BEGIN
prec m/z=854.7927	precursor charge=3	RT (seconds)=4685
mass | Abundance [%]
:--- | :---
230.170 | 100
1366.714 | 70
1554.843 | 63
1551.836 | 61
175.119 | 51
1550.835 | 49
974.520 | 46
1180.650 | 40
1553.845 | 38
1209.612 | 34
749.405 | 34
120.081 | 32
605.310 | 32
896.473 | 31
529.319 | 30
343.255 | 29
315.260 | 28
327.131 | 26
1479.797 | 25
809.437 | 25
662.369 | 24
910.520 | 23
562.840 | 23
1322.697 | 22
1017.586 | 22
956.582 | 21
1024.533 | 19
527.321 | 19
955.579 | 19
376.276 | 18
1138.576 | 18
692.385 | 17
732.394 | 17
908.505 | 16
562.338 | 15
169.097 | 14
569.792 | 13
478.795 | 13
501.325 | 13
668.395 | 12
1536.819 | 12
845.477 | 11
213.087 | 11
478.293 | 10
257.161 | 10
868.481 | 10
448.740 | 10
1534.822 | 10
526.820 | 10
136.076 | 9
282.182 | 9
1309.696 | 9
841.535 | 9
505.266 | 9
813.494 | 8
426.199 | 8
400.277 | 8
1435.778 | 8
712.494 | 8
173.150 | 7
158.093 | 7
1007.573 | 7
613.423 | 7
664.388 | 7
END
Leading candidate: [+229.1629]-GM[+15.9949]ALNLEPDNVGVVVFGNDK[+229.1629]
Confidence in the match: high
Chemical formula: C107[13C]8H186N26[15N]2O35S | Precursor error: -0.1 ppm | Matched intensity: 24% | Bond coverage: 9 of 19 | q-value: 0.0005 | Protein match: ATP synthase subunit alpha, mitochondrial (blw, P35381) | Species: Drosophila melanogaster | Stretches of unproven order: G1-A3, L4-N5, P8-V13, G17-D19
Fragment annotation:
  120.081 imm. F
  230.170 tag ion
  376.276 y1+
  505.266 b3+
  662.369 y4+
  668.395 b5-CH4SO+
  732.394 b5+
  809.437 y5+
  845.477 b6+
  908.505 y6+
  910.520 b7-CH4SO+
  974.520 b7+
  1007.573 y7+

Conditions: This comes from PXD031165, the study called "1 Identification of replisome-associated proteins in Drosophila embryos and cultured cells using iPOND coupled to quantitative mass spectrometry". Source species: Drosophila melanogaster. The sample: extract: iPOND streptavidin pull-down of EdU-labelled nascent chromatin; multiplexed conditions: EdU pulse and thymidine chase replicates. Protein digestion was performed with trypsin. Fragmentation = HCD.